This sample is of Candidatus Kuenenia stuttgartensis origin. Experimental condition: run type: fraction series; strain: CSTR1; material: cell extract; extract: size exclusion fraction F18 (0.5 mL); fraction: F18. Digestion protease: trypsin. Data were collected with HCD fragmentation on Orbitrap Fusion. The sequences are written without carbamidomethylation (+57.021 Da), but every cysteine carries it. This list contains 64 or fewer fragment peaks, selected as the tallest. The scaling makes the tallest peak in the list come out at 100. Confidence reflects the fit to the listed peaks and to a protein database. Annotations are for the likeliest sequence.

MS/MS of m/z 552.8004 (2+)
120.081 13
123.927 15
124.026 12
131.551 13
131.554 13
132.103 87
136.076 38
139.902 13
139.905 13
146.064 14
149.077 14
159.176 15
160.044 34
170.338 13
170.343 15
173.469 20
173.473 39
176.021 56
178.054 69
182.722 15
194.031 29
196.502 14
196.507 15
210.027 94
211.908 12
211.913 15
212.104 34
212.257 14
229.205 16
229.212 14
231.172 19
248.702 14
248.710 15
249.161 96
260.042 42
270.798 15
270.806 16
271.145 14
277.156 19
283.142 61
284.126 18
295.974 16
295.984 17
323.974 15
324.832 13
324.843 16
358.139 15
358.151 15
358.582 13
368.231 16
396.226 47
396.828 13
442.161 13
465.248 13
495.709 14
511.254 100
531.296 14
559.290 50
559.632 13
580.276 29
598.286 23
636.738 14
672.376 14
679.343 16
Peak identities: a2 at 249.161, y1 at 132.103, b5 at 559.290, immonium Y at 136.076, b2 at 277.156, y2 at 231.172, b6 at 672.376, a5 at 531.296
Best hit: IYPNALDSVL
Estimated confidence: 0.99
Modified residues: none | Chemical formula: C51H81N11O16 | Explained intensity: 21% | Bond coverage: 5 of 9 | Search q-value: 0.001 | From protein: Beta-ketoacyl synthase N-terminal domain-containing protein (KsCSTR_17570, Q1Q276) | Location: 186-195